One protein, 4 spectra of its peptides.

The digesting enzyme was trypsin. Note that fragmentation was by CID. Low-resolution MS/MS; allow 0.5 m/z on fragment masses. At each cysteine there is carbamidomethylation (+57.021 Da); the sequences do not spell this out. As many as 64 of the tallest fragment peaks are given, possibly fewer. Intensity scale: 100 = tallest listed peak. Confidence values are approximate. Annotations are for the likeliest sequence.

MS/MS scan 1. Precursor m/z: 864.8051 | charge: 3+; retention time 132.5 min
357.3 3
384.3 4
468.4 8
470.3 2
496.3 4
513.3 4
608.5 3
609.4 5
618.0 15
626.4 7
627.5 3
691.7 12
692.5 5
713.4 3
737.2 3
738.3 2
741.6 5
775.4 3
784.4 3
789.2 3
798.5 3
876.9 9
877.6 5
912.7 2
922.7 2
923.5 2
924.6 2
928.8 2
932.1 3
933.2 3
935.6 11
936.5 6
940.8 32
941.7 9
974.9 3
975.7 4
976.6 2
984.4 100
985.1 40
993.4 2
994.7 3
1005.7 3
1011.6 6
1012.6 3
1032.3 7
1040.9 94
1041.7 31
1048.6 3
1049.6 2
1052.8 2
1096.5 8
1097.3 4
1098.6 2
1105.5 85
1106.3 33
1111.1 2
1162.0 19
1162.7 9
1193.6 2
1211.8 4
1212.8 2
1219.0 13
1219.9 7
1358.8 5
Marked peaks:
384.3	b4
468.4	y9^2
496.3	b5-NH3
513.3	b5
618.0	y11^2
691.7	y12^2
713.4	b7
741.6	y7
798.5	y8
876.9	y16^2
935.6	y9
936.5	y9 M+1
940.8	y17^2
984.4	y18^2
1011.6	b10
1012.6	b10 M+1
1040.9	y19^2
1048.6	y10
1049.6	y10 M+1
1098.6	b11
1105.5	y20^2
1162.0	y21^2
1211.8	b12
1212.8	b12 M+1
1219.0	y22^2
1358.8	b13
What it could be:
- GVNLEISQVASLFWIHGPTASPIR | 99%

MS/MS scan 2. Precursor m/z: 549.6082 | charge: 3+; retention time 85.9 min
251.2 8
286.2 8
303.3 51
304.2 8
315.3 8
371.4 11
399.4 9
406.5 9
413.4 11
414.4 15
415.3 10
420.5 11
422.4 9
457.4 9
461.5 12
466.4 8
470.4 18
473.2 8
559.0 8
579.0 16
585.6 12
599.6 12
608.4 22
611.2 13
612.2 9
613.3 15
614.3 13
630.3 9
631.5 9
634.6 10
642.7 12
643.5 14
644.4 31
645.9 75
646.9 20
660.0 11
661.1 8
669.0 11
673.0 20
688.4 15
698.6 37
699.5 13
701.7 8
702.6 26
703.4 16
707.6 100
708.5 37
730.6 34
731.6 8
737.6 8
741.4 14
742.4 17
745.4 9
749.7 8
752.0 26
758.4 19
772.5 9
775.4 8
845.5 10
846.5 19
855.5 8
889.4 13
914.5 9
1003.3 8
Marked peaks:
286.2	y2-NH3
303.3	y2
559.0	y9^2
608.4	y10^2 or b10^2
644.4	y5
673.0	b11^2
741.4	y6-NH3 or y12-H2O^2
758.4	y6
889.4	b7
What it could be:
- M(+15.99)QRVDGWNVLEQR | 99%

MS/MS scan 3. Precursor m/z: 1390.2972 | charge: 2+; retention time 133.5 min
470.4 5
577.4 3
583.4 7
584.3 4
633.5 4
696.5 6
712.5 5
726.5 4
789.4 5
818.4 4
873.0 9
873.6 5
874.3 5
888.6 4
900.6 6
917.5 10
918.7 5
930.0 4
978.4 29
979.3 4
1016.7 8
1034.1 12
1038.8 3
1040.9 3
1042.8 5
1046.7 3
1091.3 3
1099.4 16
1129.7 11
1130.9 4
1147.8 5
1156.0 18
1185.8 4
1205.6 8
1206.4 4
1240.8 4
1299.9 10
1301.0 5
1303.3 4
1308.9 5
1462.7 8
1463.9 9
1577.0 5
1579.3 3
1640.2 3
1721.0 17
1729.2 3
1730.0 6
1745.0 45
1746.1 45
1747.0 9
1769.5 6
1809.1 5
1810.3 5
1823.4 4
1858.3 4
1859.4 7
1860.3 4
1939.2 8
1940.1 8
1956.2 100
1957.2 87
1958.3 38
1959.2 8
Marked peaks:
470.4	b5
583.4	b6
633.5	y5
696.5	b7
873.0	y15^2
900.6	y7-NH3
917.5	y7
918.7	y7 M+1
978.4	y17^2
1016.7	y8
1042.8	y18^2
1099.4	y19^2
1129.7	y9
1130.9	y9 M+1
1156.0	y20^2
1185.8	b12-H2O
1240.8	y22^2
1299.9	y11
1301.0	y11 M+1
1462.7	y12 or b14-H2O
1463.9	b14-NH3
1577.0	y13
1745.0	y15
1746.1	y15 M+1
What it could be:
- DIAAVIIEPLPANYGLLVQRPEFLK | 99%

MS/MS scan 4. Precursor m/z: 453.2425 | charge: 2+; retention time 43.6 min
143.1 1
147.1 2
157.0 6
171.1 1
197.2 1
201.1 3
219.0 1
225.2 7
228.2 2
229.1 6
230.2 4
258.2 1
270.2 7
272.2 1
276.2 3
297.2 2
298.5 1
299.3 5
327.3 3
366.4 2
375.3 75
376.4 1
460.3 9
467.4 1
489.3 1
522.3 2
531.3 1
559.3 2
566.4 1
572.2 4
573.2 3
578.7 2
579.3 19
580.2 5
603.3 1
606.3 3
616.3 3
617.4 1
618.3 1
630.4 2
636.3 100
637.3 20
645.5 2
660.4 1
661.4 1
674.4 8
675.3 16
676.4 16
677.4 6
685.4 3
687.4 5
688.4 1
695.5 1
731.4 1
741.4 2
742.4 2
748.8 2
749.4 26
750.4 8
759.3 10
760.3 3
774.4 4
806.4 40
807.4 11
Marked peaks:
147.1	y1
157.0	b2
270.2	b3
276.2	y2
299.3	a4
327.3	b4
375.3	y3 or y7^2
522.3	y4
579.3	y5
580.2	y5 M+1
630.4	b7
636.3	y6
637.3	y6 M+1
749.4	y7
750.4	y7 M+1
759.3	b8
760.3	b8 M+1
806.4	y8
807.4	y8 M+1
What it could be:
- VGLGGM(+15.99)VEK | 99%

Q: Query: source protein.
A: Glutamate-1-semialdehyde 2,1-aminomutase (hemL, Q6MHT9, Bdellovibrio bacteriovorus).

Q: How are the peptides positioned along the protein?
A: DIAAVIIEPLPANYGLLVQRPEFLK (199-223), VGLGGMVEK (247-255), MQRVDGWNVLEQR (317-329), GVNLEISQVASLFWIHGPTASPIR (345-368).

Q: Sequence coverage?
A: They account for 71 of the protein's 426 residues (17%).